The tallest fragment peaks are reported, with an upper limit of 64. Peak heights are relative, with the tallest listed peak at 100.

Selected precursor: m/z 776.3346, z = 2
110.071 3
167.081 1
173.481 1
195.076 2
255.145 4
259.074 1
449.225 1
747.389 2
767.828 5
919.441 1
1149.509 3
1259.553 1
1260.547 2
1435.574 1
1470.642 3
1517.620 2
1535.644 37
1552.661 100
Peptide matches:
#1 QM(ox)QGGDGDGGALGHHV - highly likely, 90%
Modifications: oxidation on M2 | Share of listed intensity explained: 11% | Backbone bonds with an ion: 4 of 15 | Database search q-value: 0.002 | Protein match: Septin-2 (SEPTIN2, Q15019) | Protein positions: 346-361 | Neutral mass: 1550.655 Da | Stretches of unproven order: Q1-D6, G7-D8, G9-L12, G13-H14, H15-V16
Fragment annotation: 255.145 = y2; 449.225 = y4; 747.389 = y8; 919.441 = y10; 1259.553 = y14-NH3; 259.074 = b2-NH3; 767.828 = prec-NH3++; 110.071 = immonium H

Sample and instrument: Organism(s): Homo sapiens. Conditions of this sample: run type: fraction series; strain: SK-N-MC expressing HLA-A*02:01; material: cells; health: Ewing sarcoma; treatment: untreated; extract: HLA class I peptides (bb7.2 immunoprecipitation); fraction: 2. Undigested sample; no protease applied. The mass spectrometer used for acquisition was Orbitrap Fusion.